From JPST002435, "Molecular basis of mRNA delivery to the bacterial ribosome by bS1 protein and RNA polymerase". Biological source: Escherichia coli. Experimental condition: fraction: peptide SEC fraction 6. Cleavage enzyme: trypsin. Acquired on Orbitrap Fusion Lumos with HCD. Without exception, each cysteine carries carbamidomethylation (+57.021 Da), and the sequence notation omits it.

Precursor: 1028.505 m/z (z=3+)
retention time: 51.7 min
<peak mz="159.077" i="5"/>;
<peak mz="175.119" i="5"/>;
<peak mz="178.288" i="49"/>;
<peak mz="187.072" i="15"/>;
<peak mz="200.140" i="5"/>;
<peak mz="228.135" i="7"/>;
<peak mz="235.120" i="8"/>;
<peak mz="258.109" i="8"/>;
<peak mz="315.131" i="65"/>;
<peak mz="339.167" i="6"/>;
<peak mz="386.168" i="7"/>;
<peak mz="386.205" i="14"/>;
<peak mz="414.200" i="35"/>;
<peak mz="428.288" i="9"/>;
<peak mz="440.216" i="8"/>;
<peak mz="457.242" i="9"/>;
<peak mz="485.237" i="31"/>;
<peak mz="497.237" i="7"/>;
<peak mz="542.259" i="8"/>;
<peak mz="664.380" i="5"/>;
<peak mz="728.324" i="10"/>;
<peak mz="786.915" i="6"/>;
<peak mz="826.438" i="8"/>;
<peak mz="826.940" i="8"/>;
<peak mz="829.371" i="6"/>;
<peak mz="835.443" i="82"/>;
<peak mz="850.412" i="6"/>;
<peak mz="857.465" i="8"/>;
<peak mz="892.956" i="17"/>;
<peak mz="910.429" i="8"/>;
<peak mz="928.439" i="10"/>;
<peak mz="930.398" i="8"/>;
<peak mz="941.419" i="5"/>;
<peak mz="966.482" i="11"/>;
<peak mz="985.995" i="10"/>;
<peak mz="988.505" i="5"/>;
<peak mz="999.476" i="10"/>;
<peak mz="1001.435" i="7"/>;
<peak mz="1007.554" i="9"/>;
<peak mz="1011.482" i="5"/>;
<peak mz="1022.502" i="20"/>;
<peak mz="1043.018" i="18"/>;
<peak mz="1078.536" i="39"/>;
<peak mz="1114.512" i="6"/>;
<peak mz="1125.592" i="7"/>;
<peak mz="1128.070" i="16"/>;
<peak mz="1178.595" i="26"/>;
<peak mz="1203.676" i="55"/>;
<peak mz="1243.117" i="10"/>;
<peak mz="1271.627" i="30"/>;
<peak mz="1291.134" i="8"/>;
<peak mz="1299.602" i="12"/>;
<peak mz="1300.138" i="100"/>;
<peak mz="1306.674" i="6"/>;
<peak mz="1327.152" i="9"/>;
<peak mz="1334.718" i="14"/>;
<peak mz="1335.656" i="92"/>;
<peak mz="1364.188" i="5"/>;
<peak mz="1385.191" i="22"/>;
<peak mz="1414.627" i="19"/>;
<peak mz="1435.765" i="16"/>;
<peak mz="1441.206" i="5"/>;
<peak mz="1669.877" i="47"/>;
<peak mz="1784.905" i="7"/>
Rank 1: GEQVAGGETVANWDPHTMPVITEVSGFVR
Probability: 99%
Modified residues: none | Calculated monoisotopic mass: 3082.4818 Da | Share of listed intensity explained: 86% | Cleavages seen: 20 of 28 | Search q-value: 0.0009 | Source protein: DNA-directed RNA polymerase subunit beta' (rpoC, P0A8T8) | Residues: 1008-1036 | Termini: one end was not made by the enzyme | Order taken from the database: G1-E2, P19-V20, I21-E23, V24-V28
Ion assignments: 159.077 [a2], 175.119 [y1], 187.072 [b2], 200.140 [QV-CO internal], 228.135 [QV internal], 235.120 [PH internal], 258.109 [EQ internal], 315.131 [b3], 386.205 [a4], 414.200 [b4], 457.242 [a5], 485.237 [b5], 542.259 [b6], 664.380 [y6], 728.324 [b8], 786.915 [y14^2+], 826.438 [y15-H2O^2+], 826.940 [y15-H2O^2+ M+1], 829.371 [b9], 835.443 [y15^2+], 892.956 [y16^2+], 910.429 [b10-H2O], 928.439 [b10], 966.482 [y27^3+], 985.995 [y17^2+], 999.476 [b11], 1007.554 [y9], 1022.502 [precursor-H2O^3+], 1043.018 [y18^2+], 1078.536 [y19^2+], 1128.070 [y20^2+], 1178.595 [y21^2+], 1203.676 [y11], 1243.117 [y22^2+], 1271.627 [y23^2+], 1291.134 [y24-H2O^2+], 1299.602 [b13], 1300.138 [y24^2+], 1327.152 [y25-NH3^2+], 1334.718 [y12], 1335.656 [y25^2+], 1385.191 [y26^2+], 1414.627 [b14], 1435.765 [y13], 1669.877 [y15], 1784.905 [y16]